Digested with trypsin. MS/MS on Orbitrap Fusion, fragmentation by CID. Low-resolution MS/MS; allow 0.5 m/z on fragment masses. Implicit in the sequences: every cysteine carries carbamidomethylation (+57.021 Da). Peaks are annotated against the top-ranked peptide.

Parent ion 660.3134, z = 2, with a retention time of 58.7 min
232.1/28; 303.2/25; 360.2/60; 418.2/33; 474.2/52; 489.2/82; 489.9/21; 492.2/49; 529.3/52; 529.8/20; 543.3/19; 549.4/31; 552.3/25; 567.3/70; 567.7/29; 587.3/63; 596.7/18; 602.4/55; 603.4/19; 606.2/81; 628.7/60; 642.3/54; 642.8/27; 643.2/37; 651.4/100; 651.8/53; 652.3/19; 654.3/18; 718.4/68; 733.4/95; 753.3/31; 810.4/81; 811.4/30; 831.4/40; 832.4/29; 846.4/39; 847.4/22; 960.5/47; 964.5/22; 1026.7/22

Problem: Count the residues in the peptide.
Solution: Residues: 11.

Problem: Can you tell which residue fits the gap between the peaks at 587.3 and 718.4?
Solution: A gap of 131.1 fits methionine (M), residue mass 131.0.

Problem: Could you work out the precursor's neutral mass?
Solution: Taking the proton mass 1.00728 off the m/z and then multiplying by 2 gives 1318.612 Da.

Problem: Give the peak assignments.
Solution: 232.1 y2, 360.2 y3, 474.2 b4, 489.2 y4, 543.3 y9-H2O²⁺, 552.3 y9²⁺, 587.3 b5, 602.4 y5, 603.4 y5 isotope, 651.4 prec-H2O²⁺, 718.4 b6, 733.4 y6, 831.4 b7, 846.4 y7, 847.4 y7 isotope, 960.5 b8

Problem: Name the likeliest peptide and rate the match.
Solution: DTQEIMLEQGR (prob. 99%)

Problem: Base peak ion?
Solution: m/z 651.4 is labelled prec-H2O²⁺, which refers to the whole peptide after loss of water.